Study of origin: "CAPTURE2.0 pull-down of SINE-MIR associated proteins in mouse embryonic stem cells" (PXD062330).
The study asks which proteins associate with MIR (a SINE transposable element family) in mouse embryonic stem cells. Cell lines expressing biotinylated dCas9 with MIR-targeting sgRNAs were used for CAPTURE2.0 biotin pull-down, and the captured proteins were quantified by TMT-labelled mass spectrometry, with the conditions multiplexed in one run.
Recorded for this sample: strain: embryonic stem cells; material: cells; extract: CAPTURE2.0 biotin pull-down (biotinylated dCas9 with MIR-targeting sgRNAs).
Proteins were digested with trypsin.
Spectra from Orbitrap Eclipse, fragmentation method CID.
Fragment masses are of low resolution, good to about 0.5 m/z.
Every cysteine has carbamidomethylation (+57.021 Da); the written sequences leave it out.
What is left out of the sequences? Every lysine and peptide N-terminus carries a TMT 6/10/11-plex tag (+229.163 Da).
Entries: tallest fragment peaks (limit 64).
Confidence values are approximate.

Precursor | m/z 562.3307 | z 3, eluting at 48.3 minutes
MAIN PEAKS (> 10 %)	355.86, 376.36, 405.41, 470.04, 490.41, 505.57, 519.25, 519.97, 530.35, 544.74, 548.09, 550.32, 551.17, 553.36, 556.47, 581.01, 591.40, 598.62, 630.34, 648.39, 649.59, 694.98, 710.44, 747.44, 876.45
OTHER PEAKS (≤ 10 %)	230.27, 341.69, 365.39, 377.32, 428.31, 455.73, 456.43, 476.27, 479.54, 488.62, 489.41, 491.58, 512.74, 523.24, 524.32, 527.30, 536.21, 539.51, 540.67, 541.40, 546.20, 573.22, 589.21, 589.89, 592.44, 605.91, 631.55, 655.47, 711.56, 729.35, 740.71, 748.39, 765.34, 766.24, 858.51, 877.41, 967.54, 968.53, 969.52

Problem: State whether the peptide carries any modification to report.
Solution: Negative.

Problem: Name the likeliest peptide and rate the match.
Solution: VFPHVEVGTNK [near certain]

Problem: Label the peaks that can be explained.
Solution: 355.86 is b4++; 376.36 is y1; 377.32 is y1 isotope; 405.41 is b5++; 470.04 is b6++; 476.27 is b2; 490.41 is y2; 519.25 is b7++; 548.09 is b8++; 556.47 is parent-H2O+++; 591.40 is y3; 592.44 is y3 isotope; 598.62 is b9++; 630.34 is y4-H2O; 648.39 is y4; 649.59 is y4 isotope; 655.47 is b10++; 710.44 is b4; 711.56 is b4 isotope; 747.44 is y5; 748.39 is y5 isotope; 858.51 is y6-H2O; 876.45 is y6; 877.41 is y6 isotope

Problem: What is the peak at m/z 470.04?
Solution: The m/z 470.04 peak is b6++, meaning the first 6 residues (VFPHVE), charge 2+.